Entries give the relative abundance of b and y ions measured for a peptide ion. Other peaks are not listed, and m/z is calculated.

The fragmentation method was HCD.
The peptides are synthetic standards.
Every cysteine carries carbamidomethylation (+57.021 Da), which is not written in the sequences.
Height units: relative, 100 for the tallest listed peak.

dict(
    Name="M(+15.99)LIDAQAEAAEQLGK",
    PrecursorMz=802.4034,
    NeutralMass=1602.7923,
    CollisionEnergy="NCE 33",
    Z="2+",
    data=[(147.11, 11, "y1"), (204.13, 26, "y2"), (261.13, 99, "b2"), (317.22, 23, "y3"), (374.21, 100, "b3"), (445.28, 31, "y4"), (489.24, 22, "b4"), (560.27, 6, "b5"), (574.32, 32, "y5"), (645.36, 31, "y6"), (716.39, 31, "y7"), (759.37, 5, "b7"), (845.44, 37, "y8"), (916.47, 71, "y9"), (1044.53, 26, "y10"), (1115.57, 34, "y11"), (1230.60, 89, "y12"), (1343.68, 39, "y13")]
)

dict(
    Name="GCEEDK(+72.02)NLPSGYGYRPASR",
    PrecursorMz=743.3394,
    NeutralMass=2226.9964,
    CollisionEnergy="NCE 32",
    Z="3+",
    data=[(175.12, 28, "y1"), (218.06, 1, "b2"), (262.15, 2, "y2"), (293.67, 2, "y5++"), (347.10, 3, "b3"), (403.72, 4, "y7++"), (430.24, 7, "y4"), (476.14, 1, "b4"), (509.71, 1, "b8++"), (513.76, 5, "y9++"), (557.28, 12, "y10++"), (591.17, 3, "b5"), (601.75, 4, "b10++"), (605.80, 100, "y11++"), (662.34, 27, "y12++"), (719.37, 59, "y13++"), (791.29, 1, "b6"), (806.43, 1, "y7"), (819.42, 25, "y14++"), (821.84, 1, "b14++"), (876.94, 39, "y15++"), (941.46, 37, "y16++"), (969.49, 1, "y8"), (1005.98, 37, "y17++"), (1113.54, 1, "y10"), (1210.60, 4, "y11")]
)

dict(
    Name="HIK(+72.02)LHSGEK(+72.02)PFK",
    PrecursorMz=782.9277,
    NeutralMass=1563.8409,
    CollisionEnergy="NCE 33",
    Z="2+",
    data=[(147.11, 21, "y1"), (251.15, 75, "b2"), (294.18, 23, "y2"), (391.23, 100, "y3"), (451.27, 43, "b3"), (564.35, 24, "b4"), (587.81, 40, "b9++"), (591.35, 19, "y4"), (657.86, 16, "y10++"), (701.41, 16, "b5"), (714.40, 37, "y11++"), (777.41, 12, "y6"), (864.45, 38, "y7"), (974.51, 33, "b8"), (1001.51, 45, "y8"), (1114.59, 28, "y9"), (1174.62, 48, "b9"), (1314.71, 100, "y10"), (1427.79, 10, "y11")]
)

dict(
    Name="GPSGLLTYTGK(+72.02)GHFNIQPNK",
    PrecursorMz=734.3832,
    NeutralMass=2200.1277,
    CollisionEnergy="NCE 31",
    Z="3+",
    data=[(131.08, 2, "y2++"), (147.11, 13, "y1"), (155.08, 42, "b2"), (242.11, 22, "b3"), (261.16, 11, "y2"), (299.14, 14, "b4"), (358.21, 100, "y3"), (412.22, 20, "b5"), (486.27, 8, "y4"), (499.26, 5, "y8++"), (525.30, 13, "b6"), (527.78, 4, "y9++"), (574.30, 2, "b11++"), (599.35, 3, "y5"), (626.35, 1, "b7"), (627.83, 8, "y10++"), (656.34, 4, "y11++"), (671.34, 3, "b13++"), (706.87, 8, "y12++"), (713.39, 7, "y6"), (744.88, 1, "b14++"), (788.40, 19, "y13++"), (789.41, 13, "b8"), (838.92, 29, "y14++"), (858.44, 1, "b16++"), (860.46, 7, "y7"), (895.47, 37, "y15++"), (947.48, 1, "b10"), (952.01, 2, "y16++"), (980.52, 6, "y17++"), (997.52, 7, "y8"), (1024.03, 5, "y18++"), (1054.54, 14, "y9"), (1254.66, 2, "y10"), (1311.68, 6, "y11"), (1412.73, 7, "y12"), (1575.79, 2, "y13")]
)

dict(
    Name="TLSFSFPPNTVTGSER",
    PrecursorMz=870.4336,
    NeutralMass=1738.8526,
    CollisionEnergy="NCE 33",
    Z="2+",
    data=[(175.12, 9, "y1"), (215.14, 9, "b2"), (302.17, 6, "b3"), (448.22, 2, "y4"), (480.74, 3, "y9++"), (529.27, 30, "y10++"), (549.26, 6, "y5"), (648.33, 3, "y6"), (749.38, 3, "y7"), (863.42, 2, "y8"), (960.47, 15, "y9"), (1057.53, 100, "y10"), (1204.60, 13, "y11"), (1291.63, 14, "y12"), (1438.70, 5, "y13"), (1525.73, 5, "y14")]
)

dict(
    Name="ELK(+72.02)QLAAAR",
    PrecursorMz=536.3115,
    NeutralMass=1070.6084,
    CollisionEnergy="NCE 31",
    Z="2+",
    data=[(175.12, 23, "y1"), (194.62, 1, "y4++"), (243.13, 7, "b2"), (246.16, 18, "y2"), (315.19, 1, "y6++"), (317.19, 33, "y3"), (378.22, 1, "b6++"), (388.23, 69, "y4"), (415.25, 20, "y7++"), (443.25, 12, "b3"), (449.26, 1, "b8++"), (471.79, 3, "y8++"), (501.31, 70, "y5"), (571.31, 1, "b4"), (629.37, 100, "y6"), (684.39, 1, "b5"), (755.43, 1, "b6"), (826.47, 1, "b7"), (829.49, 40, "y7"), (942.57, 1, "y8")]
)